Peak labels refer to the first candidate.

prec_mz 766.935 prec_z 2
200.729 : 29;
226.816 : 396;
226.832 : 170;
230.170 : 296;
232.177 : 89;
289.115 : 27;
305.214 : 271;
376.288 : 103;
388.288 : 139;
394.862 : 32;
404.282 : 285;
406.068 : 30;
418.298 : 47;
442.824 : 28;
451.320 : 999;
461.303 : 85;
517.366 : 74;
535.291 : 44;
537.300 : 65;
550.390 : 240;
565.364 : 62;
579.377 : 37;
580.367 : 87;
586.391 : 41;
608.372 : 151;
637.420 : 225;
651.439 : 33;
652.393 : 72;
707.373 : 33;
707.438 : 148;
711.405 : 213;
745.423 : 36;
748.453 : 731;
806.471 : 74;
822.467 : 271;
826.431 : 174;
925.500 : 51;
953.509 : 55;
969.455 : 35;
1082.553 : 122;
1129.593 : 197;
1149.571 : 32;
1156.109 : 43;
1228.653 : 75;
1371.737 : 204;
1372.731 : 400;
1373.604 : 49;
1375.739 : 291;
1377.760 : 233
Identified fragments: 451.320 (y(1) +K[TMTpro]); 580.367 (y(2) +Q[Deamidated]); 711.405 (y(3) +M); 826.431 (y(4) +D); 925.500 (y(5) +V); 1129.593 (y(7) +GF); 404.282 (b(1) +[TMTpro]-V); 461.303 (b(2) +G); 608.372 (b(3) +F); 707.438 (b(4) +V); 822.467 (b(5) +D); 953.509 (b(6) +M); 1082.553 (b(7) +Q[Deamidated]); 376.288 (a(1)); 305.214 (cleaved tag)
Assignment: [TMTpro]-VGFVDMQ[Deamidated]K[TMTpro]
Probability correct: 99%
Mods: a TMTpro tag on the N-terminus, deamidation on Q7 and a TMTpro tag on K8 | Theoretical neutral mass: 1531.8565 Da | Bonds covered: 7 of 7 | Organism: Bdellovibrio bacteriovorus | Precursor neutral mass: 1531.855 Da | Residues whose order the peaks leave open: none

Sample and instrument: Proteins were subjected to digestion with trypsin. Recorded on Orbitrap Fusion Lumos.